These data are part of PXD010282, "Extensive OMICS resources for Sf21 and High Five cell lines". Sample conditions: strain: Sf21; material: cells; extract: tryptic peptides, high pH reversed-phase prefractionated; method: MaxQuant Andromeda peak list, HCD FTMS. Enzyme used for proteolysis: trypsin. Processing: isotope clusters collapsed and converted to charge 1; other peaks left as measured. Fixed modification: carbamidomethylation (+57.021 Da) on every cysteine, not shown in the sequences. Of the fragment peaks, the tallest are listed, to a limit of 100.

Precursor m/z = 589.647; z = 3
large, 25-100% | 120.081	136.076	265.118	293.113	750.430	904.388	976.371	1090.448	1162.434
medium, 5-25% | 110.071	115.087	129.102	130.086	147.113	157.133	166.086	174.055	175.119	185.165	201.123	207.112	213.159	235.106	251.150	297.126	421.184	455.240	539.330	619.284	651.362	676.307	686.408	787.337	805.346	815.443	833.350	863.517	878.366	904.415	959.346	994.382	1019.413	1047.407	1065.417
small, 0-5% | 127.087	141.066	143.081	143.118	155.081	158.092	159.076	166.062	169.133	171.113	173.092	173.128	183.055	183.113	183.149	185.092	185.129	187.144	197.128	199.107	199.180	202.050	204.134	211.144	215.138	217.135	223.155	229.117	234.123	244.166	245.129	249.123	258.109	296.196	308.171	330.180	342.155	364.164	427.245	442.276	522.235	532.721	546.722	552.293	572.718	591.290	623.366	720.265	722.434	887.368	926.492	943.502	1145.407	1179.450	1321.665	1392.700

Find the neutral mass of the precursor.
A neutral mass of 1765.919 Da follows from (m/z − 1.00728) × 3.

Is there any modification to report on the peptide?
None.

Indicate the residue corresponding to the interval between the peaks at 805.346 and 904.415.
Subtraction gives 99.069, which matches the residue mass of valine (V) (99.068).

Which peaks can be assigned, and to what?
147.113	y(1) +K
204.134	y(2) +G
364.164	y(3) +C
421.184	y(4) +G
522.235	y(5) +T
619.284	y(6) +P
676.307	y(7) +G
805.346	y(8) +E
904.415	y(9) +V
251.150	b(2) +IH
308.171	b(3) +G
455.240	b(4) +F
552.293	b(5) +P
651.362	b(6) +V
750.430	b(7) +V
863.517	b(8) +I
129.102	y(1)-H2O
130.086	y(1)-NH3
787.337	y(8)-H2O
223.155	a(2)
427.245	a(4)
623.366	a(6)
722.434	a(7)
296.196	internal PVV
342.155	internal HGF
110.071	immonium H
120.081	immonium F

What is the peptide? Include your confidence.
IHGFPVVIVEGPTGCGK, secure

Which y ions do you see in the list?
y1, y2, y3, y4, y5, y6, y7, y8 and y9.

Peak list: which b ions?
b2, b3, b4, b5, b6, b7 and b8.